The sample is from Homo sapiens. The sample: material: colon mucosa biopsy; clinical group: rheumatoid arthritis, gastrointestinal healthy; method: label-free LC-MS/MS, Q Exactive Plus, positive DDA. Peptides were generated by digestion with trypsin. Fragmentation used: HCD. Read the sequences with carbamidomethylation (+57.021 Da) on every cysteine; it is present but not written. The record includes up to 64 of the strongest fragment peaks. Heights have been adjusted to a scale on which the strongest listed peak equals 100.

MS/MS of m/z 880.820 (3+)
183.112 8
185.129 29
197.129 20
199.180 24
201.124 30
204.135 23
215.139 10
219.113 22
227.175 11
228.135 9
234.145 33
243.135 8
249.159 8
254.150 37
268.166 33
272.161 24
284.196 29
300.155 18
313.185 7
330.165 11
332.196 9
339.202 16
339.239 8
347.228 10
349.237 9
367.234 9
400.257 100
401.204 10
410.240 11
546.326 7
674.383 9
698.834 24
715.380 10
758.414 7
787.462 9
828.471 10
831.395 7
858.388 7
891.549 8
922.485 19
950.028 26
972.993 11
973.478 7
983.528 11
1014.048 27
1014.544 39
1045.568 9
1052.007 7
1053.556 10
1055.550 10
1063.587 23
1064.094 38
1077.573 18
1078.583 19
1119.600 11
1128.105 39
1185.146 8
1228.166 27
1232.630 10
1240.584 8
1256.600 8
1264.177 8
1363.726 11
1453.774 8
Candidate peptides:
1. IASLEVENQSLRGVVQELQQAISK at M+1: 90%
Chemical formula: C113H195N33O39
Intensity explained: 53%
Source protein: Elongation factor 1-delta (EEF1D, P29692)
Taxon: Homo sapiens
Precursor neutral mass: 2639.438 Da (M+1 peak)
Stretches of unproven order: I1-A2, E7-Q9, S10-E17, Q20-A21, S23-K24
Peak identities: 185.129 b2+, 201.124 y4-NH3++, 215.139 internal LE-CO, 228.135 internal VQ, 234.145 y2+, 243.135 internal LE, 254.150 b3-H2O+, 272.161 b3+, 313.185 internal QAI, 330.165 internal SLE, 347.228 y3+, 367.234 b4-H2O+, 400.257 y4-H2O+, 401.204 internal ASLE, 546.326 y5+, 674.383 y6+, 787.462 y7+, 828.471 y15++, 983.528 b18++, 1014.048 y18++, 1014.544 y18++ isotope, 1063.587 y19++, 1064.094 y19++ isotope, 1119.600 y20-NH3++, 1128.105 y20++, 1228.166 y22++